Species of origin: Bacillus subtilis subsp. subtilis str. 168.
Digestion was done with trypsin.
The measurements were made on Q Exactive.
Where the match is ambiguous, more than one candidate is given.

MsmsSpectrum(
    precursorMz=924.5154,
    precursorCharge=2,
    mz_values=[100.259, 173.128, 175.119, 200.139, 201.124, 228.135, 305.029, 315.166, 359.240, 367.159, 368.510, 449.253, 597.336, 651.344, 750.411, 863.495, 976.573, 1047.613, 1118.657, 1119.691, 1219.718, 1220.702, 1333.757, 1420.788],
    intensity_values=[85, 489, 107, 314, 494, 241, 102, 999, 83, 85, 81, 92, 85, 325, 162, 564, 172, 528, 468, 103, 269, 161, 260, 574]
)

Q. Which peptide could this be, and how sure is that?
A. SLNLSNTAAILVYEALR (0.99)

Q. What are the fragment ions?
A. 173.128 is a2 | 175.119 is y1 | 200.139 is internal LN-28 | 201.124 is b2 | 228.135 is internal LN | 315.166 is b3 | 359.240 is y3 | 651.344 is y5 | 750.411 is y6 | 863.495 is y7 | 976.573 is y8 | 1047.613 is y9 | 1118.657 is y10 | 1219.718 is y11 | 1333.757 is y12 | 1420.788 is y13

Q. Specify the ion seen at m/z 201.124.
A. The peak at m/z 201.124 is the ion b2, which here means the first 2 residues (SL), charge 1+.

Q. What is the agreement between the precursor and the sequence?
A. Since the calculated m/z is 924.5149, the error works out to +0.5 ppm.

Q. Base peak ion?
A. The signal at m/z 315.166 is annotated b3: the first 3 residues (SLN), charge 1+.